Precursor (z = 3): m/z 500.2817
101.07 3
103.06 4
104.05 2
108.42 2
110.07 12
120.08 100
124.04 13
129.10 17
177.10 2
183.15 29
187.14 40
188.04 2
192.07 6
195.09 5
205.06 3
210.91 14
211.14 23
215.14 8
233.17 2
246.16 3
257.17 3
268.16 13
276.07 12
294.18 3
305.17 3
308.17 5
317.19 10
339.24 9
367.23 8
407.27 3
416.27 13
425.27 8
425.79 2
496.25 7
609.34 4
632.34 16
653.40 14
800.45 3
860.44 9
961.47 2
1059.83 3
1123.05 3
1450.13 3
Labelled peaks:
- immonium M, 104.05
- a2, 187.14
- b2, 215.14
- y2, 246.16
- b3-H2O, 294.18
- y3, 317.19
- b4-H2O, 407.27
- y4, 416.27
- b4, 425.27
- y6, 632.34
- y8, 860.44
- y9, 961.47
Interpretation: TLPLLTPMSEVAGR[+14.0157], highly likely
Modified residues: methylation on R14
Molecular formula: C66H115N17O20S
Mass error: +0.5 ppm
Intensity explained: 27%
Cleavages seen: 8 of 13
Taxon: Bacillus subtilis
Measured neutral mass: 1497.823 Da
Order taken from the database: T1-L2, P3-L4, P7-M8, S9-E10, G13-R14

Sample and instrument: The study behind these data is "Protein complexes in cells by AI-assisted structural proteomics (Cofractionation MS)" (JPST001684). Material from Bacillus subtilis subsp. subtilis str. 168 was analysed. The sample: strain: 168. Proteolysis: trypsin. Data were collected on Q Exactive.